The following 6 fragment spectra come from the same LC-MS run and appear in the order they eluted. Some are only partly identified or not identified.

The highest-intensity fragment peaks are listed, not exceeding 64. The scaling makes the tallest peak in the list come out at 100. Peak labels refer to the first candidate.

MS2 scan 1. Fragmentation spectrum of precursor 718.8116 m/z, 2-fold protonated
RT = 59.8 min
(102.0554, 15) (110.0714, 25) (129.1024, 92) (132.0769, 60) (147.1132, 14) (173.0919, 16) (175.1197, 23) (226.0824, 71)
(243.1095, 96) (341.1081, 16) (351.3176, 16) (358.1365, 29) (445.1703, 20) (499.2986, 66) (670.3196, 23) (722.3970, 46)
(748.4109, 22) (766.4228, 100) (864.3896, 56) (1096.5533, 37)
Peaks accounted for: 175.1197 y(1) | 226.0824 b(2)-NH3 | 243.1095 b(2) | 341.1081 b(3)-NH3 | 358.1365 b(3) | 445.1703 b(4) | 499.2986 y(4) | 766.4228 y(7)-H3PO4 | 864.3896 y(7) | 1096.5533 y(10)-H3PO4
Likeliest peptide: NQDSQPTS(ph)PINR
Reliability: fairly high
Competing matches: NQDSQPT(ph)SPINR - very low
The site of the modification is ambiguous.

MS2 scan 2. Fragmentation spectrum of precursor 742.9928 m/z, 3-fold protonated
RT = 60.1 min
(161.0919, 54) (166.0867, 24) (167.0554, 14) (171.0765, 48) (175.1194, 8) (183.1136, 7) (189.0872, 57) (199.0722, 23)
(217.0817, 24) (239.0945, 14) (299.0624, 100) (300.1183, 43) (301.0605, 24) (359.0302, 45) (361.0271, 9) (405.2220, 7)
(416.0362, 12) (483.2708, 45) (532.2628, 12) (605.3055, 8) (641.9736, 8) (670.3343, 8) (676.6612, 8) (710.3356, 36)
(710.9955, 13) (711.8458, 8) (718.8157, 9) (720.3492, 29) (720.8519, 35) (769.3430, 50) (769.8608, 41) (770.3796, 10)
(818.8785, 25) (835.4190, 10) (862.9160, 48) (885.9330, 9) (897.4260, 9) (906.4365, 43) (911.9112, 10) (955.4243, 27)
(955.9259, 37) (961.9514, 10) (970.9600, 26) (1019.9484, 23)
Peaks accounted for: 161.0919 a(2) | 171.0765 b(2)-H2O | 175.1194 y(1) | 189.0872 b(2) | 199.0722 int(SE-H2O) | 217.0817 int(SE) | 300.1183 b(3)-H2O | 405.2220 y(7)-H3PO4++ | 483.2708 y(8)-H3PO4++ | 532.2628 y(8)++ | 605.3055 y(10)-H3PO4++ | 710.3356 precursor-H3PO4+++ | 718.8157 y(11)++ | 720.3492 y(12)-H3PO4++ | 720.8519 y(12)-H3PO4++ isotope | 769.3430 y(12)++ | 818.8785 y(13)++ | 862.9160 y(15)-H3PO4++ | 906.4365 y(16)-H3PO4++ | 911.9112 y(15)++ | 955.4243 y(16)++ | 955.9259 y(16)++ isotope | 970.9600 y(17)-H3PO4++ | 1019.9484 y(17)++
Likeliest peptide: TSESGEVTEEDRPPS(ph)RNTR
Reliability: low
Competing matches: TSESGEVTEEDRPPSRNT(ph)R - low
The site of the modification is ambiguous.

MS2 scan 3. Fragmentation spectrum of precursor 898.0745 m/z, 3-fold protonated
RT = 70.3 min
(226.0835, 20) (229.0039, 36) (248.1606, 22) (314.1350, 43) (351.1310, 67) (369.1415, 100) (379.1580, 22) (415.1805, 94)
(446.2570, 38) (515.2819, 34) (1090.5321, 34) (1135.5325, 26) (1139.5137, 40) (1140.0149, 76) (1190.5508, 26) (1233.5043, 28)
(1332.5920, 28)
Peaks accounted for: 248.1606 y(2) | 314.1350 b(3) | 415.1805 b(4) | 446.2570 y(4) | 515.2819 y(5)-H3PO4 | 1090.5321 y(23)-H3PO4++ | 1135.5325 y(11)-H3PO4 | 1139.5137 y(23)++ | 1140.0149 y(23)++ isotope | 1233.5043 y(11) | 1332.5920 y(12)
Likeliest peptide: TPDTPTTSSGSASGIVTSC(cam)SGKS(ph)PTTK
Reliability: medium

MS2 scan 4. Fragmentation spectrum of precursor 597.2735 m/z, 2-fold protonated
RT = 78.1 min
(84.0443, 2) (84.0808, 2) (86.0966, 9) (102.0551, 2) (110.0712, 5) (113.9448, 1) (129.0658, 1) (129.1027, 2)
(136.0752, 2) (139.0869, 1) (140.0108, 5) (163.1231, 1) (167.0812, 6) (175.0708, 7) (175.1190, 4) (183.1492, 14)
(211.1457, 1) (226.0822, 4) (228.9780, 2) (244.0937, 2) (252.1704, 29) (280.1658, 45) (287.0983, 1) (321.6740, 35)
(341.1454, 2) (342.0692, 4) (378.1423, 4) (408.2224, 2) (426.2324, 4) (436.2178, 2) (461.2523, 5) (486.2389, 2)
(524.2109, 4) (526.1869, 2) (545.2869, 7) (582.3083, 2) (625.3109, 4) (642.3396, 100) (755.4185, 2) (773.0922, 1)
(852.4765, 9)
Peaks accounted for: 86.0966 L/I immonium | 175.0708 b(2) | 175.1190 y(1) | 183.1492 int(PI-CO) | 211.1457 int(PI) | 244.0937 b(3)-H3PO4 | 321.6740 y(5)++ | 341.1454 b(4)-H3PO4 | 342.0692 b(3) | 378.1423 int(S(ph)PI) | 461.2523 y(8)-H3PO4++ | 545.2869 y(4) | 625.3109 y(5)-NH3 | 642.3396 y(5) | 755.4185 y(6) | 852.4765 y(7)
Likeliest peptide: SSS(ph)PIPPLC(cam)R
Reliability: high

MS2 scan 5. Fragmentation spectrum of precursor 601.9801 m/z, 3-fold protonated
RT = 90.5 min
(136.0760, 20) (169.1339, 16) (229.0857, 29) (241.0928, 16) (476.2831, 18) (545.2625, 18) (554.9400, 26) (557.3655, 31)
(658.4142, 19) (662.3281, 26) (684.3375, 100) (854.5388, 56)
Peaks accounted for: 557.3655 y(5) | 658.4142 y(6) | 684.3375 b(6)-H3PO4 | 854.5388 y(8)
Likeliest peptide: DIREST(ph)PAPVTPISIK
Reliability: low
Competing matches: DIRES(ph)TPAPVTPISIK - very low
The site of the modification is ambiguous.

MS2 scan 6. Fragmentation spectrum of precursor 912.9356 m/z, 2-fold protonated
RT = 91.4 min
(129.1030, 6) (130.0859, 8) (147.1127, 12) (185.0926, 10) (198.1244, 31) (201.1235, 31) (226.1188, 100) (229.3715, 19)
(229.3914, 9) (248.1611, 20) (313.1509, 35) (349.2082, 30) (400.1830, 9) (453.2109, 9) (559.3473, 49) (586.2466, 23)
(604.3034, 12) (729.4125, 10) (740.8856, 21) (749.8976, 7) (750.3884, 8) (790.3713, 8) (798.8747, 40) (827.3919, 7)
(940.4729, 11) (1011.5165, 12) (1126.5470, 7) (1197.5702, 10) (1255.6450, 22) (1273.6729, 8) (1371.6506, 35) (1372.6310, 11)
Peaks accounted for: 129.1030 y(1)-H2O | 130.0859 y(1)-NH3 | 147.1127 y(1) | 198.1244 int(PQ-CO) | 201.1235 a(2) | 226.1188 int(PQ) | 248.1611 y(2) | 313.1509 int(PQS) | 349.2082 y(3) | 400.1830 int(PQSS) | 559.3473 y(5) | 586.2466 int(PQSSAD) | 729.4125 y(7)-H3PO4 | 749.8976 y(15)-H3PO4++ | 790.3713 y(15)-NH3++ | 798.8747 y(15)++ | 827.3919 y(7) | 940.4729 y(8) | 1011.5165 y(9) | 1126.5470 y(10) | 1197.5702 y(11) | 1273.6729 y(13)-H3PO4 | 1371.6506 y(13)
Likeliest peptide: DIPQSSADALTS(ph)PITTK
Reliability: fairly high
Competing matches: DIPQSSADALT(ph)SPITTK - very low
The site of the modification is ambiguous.

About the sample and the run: The sample comes from Caenorhabditis elegans. Experimental condition: material: whole animals, neuronal proteins labelled by TurboID; genotype: pan-neuronal pkc-1(A160E) gain of function; pan-neuronal TurboID; time: young adult; extract: streptavidin-enriched proteins, phosphopeptides. Digestion of the proteins employed trypsin. Measured on Q Exactive HF (HCD).